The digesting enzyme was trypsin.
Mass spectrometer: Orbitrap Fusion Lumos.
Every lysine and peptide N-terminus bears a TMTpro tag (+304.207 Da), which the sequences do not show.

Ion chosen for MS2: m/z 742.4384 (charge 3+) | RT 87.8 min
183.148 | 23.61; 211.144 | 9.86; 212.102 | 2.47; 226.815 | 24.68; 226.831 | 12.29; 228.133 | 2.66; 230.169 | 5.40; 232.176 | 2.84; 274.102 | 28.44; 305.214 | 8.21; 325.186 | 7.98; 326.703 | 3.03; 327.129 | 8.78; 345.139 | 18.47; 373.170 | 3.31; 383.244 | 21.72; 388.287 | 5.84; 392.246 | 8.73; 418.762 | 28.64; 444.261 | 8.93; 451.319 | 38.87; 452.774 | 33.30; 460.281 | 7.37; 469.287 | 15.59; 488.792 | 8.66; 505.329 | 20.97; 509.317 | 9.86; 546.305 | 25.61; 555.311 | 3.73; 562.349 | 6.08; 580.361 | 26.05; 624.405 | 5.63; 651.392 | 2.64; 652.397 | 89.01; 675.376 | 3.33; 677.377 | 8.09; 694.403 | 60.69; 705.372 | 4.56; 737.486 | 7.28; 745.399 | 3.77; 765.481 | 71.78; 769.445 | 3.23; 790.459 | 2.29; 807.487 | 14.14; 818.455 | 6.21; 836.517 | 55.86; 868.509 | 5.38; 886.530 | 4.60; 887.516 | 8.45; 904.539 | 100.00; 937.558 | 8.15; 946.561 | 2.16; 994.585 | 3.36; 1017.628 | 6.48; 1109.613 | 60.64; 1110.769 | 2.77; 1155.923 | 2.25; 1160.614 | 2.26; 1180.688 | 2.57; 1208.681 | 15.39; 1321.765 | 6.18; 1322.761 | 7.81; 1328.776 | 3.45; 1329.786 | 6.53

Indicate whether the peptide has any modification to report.
No, there is none to report.

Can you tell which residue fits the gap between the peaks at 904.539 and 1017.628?
The spacing comes out at 113.089. That corresponds to leucine or isoleucine (L/I), residue mass 113.084.

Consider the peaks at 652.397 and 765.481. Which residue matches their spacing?
That is a gap of 113.084, so it matches leucine or isoleucine (L/I) (residue mass 113.084).

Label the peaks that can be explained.
904.539 -> y5+; 652.397 -> b3+; 765.481 -> b4+; 694.403 -> y3+; 1109.613 -> b8+; 836.517 -> b5+; 451.319 -> y1+; 452.774 -> y5++; 274.102 -> int(TGD); 580.361 -> y2+; 183.148 -> int(LP-CO); 505.329 -> b2+; 345.139 -> int(ATGD); 1208.681 -> b9+; 807.487 -> y4+; 211.144 -> int(LP); 509.317 -> y6++; 444.261 -> y5-NH3++; 392.246 -> b1+; 887.516 -> y5-NH3+; 305.214 -> tag ion; 937.558 -> b6+; 677.377 -> y3-NH3+; 325.186 -> int(PLN); 1322.761 -> b10+ 13C; 737.486 -> a4+; 1017.628 -> y6+; 1321.765 -> b10+; 562.349 -> y2-H2O+; 624.405 -> a3+; 886.530 -> y5-H2O+; 994.585 -> b7+; 373.170 -> int(TGDV); 228.133 -> int(LN); 1180.688 -> a9+; 790.459 -> y4-NH3+

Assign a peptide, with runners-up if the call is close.
#1 SLFLATGDVLPLNEK (99%)

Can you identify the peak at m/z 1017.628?
Ion y6+ is the peak at m/z 1017.628: the last 6 residues (LPLNEK), charge 1+.

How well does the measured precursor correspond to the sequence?
theoretical_mz=742.4394; error=-1.4 ppm.

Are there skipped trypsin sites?
Zero.